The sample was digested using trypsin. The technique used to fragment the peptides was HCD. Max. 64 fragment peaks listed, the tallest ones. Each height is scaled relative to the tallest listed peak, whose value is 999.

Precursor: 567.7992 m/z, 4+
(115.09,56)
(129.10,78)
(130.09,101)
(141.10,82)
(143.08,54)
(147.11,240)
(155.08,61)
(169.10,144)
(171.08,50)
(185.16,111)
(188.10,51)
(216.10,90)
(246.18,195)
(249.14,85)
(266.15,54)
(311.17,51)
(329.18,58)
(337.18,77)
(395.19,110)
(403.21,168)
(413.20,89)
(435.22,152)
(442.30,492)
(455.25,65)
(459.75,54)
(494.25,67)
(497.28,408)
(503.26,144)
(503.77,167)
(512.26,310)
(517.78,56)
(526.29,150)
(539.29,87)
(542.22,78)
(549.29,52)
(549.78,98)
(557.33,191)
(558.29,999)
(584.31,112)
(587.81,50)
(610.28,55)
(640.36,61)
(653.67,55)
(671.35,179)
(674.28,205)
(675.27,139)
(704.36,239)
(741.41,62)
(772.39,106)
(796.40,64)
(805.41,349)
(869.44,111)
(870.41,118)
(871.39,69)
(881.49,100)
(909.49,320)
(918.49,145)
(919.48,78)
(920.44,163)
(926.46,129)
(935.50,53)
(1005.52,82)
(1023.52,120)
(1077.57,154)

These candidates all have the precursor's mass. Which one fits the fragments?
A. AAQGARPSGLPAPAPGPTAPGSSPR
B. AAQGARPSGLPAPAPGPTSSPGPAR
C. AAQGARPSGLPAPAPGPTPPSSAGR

B, sequence AAQGARPSGLPAPAPGPTSSPGPAR. How many b and y ions match? 17 for A, 19 for B and 16 for C.

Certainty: very high, 99%
Peak assignments: y5 = 497.28, y5(2+) = 249.14, y6 = 584.31, y7 = 671.35, y8 = 772.39, y9 = 869.44, y9(2+) = 435.22, y10 = 926.46, y11 = 1023.52, y11(2+) = 512.26, y20(2+) = 935.50, b2 = 143.08, b9 = 796.40, b10 = 909.49, b10(2+) = 455.25, b11(2+) = 503.77, b12 = 1077.57, b12(2+) = 539.29, b13(2+) = 587.81, y11-H2O(2+) = 503.26, a2 = 115.09, a10 = 881.49, PAP internal = 266.15, PAPA internal = 337.18